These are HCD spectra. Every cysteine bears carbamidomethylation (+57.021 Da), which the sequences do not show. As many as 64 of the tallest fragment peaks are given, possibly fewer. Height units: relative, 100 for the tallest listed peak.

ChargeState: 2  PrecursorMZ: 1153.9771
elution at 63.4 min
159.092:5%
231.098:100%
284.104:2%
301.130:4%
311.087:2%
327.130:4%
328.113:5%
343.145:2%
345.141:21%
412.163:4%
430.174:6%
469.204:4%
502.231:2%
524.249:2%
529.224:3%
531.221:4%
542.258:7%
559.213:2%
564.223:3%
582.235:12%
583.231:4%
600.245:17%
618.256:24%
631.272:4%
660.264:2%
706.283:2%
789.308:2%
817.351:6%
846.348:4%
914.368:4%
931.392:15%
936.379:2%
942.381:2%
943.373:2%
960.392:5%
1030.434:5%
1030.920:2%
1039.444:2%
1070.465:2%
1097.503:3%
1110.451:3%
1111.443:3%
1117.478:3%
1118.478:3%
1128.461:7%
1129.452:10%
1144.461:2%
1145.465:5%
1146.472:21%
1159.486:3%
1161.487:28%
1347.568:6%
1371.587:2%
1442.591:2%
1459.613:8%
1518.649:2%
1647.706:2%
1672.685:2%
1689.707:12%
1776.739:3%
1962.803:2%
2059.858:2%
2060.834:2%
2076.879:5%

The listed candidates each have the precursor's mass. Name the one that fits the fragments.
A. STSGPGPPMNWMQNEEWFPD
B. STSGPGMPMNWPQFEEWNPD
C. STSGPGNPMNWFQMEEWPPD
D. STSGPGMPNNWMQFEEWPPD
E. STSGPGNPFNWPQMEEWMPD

The answer is B.

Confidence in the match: very high
Peak labels: immonium W (159.092), y(2) (231.098), int NW (301.130), y(3)-H2O (327.130), y(3)-NH3 (328.113), int PMN (343.145), y(3) (345.141), int EWN-H2O (412.163), int EWN (430.174), b(6)-H2O (469.204), int PQFE (502.231), int PMNW (529.224), y(4) (531.221), int EEWN (559.213), b(7)-H2O (600.245), b(7) (618.256), int PQFEE (631.272), y(5) (660.264), y(6) (789.308), int PQFEEW (817.351), b(9) (846.348), y(7) (936.379), b(10)-H2O (942.381), b(10)-NH3 (943.373), b(10) (960.392), a(11) (1118.478), b(11)-H2O (1128.461), b(11)-NH3 (1129.452), y(9)-NH3 (1144.461), parent-NH3²⁺ (1145.465), b(11) (1146.472), y(9) (1161.487), y(10) (1347.568), b(13) (1371.587), b(14) (1518.649), b(15) (1647.706), y(13)-NH3 (1672.685), y(13) (1689.707), b(16) (1776.739), b(17) (1962.803), b(18) (2076.879)